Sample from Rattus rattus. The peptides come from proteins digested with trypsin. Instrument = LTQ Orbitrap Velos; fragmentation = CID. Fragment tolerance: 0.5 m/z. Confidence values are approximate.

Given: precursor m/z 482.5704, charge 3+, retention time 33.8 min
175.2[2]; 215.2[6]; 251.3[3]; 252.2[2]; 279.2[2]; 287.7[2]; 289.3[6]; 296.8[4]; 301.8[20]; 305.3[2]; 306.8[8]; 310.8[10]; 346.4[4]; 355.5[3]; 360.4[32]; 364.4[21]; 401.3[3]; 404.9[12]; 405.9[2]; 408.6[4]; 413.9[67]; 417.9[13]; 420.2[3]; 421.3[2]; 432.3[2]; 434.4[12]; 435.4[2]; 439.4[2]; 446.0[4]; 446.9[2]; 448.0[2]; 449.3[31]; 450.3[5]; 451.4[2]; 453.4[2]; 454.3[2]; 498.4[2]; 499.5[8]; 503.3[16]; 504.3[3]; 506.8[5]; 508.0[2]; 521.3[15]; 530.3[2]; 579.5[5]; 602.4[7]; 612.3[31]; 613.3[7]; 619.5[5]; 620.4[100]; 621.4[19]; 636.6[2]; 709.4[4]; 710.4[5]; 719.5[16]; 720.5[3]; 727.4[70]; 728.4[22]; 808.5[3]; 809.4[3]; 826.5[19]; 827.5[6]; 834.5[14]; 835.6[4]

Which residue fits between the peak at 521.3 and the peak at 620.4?
gap=99.1; residue=valine (V); residue mass=99.1

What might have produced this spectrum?
[iTRAQ8plex]-ESVVDYC[Carbamidomethyl]NR - very strong, 99%

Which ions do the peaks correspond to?
175.2 -> y1 | 289.3 -> y2 | 306.8 -> y4++ | 310.8 -> b3++ | 360.4 -> b4++ | 364.4 -> y5++ | 404.9 -> y6-H2O++ | 413.9 -> y6++ | 417.9 -> b5++ | 432.3 -> y3-NH3 | 434.4 -> b1 | 435.4 -> b1 isotope | 449.3 -> y3 | 450.3 -> y3 isotope | 499.5 -> b6++ | 503.3 -> b2-H2O | 504.3 -> b2-H2O isotope | 506.8 -> y8++ | 521.3 -> b2 | 579.5 -> b7++ | 602.4 -> b3-H2O | 612.3 -> y4 | 613.3 -> y4 isotope | 620.4 -> b3 | 621.4 -> b3 isotope | 709.4 -> y5-H2O | 719.5 -> b4 | 720.5 -> b4 isotope | 727.4 -> y5 | 728.4 -> y5 isotope | 808.5 -> y6-H2O | 826.5 -> y6 | 827.5 -> y6 isotope | 834.5 -> b5 | 835.6 -> b5 isotope